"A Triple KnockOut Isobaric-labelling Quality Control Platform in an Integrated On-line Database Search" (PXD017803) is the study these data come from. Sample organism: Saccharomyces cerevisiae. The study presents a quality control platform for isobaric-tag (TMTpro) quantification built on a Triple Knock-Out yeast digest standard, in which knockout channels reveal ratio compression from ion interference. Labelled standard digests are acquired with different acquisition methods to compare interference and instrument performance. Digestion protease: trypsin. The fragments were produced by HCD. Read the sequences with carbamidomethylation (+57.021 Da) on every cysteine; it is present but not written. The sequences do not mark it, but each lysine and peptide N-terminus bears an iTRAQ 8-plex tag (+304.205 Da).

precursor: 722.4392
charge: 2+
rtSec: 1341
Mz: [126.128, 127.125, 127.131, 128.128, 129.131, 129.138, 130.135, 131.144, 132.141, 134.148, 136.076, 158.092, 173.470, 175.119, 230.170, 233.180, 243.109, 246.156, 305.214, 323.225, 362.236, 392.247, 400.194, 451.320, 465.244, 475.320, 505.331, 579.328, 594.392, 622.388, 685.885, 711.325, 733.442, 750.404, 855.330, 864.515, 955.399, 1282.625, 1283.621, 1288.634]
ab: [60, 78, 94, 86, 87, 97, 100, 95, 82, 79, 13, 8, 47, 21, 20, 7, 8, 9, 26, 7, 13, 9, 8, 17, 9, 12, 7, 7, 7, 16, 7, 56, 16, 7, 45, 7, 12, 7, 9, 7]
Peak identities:
| m/z | ion |
|---|---|
| 451.320 | y1 +K |
| 362.236 | b1 +G |
| 475.320 | b2 +L |
| 622.388 | b3 +F |
| 864.515 | b5 +IE |
| 594.392 | a3 |
| 305.214 | cleaved tag |
Sequence: GLFIEEK
Probability: 90%
Formula: C53[13C]14H110N14[15N]2O18
Mass error: +3.1 ppm
Precursor neutral mass: 1442.864 Da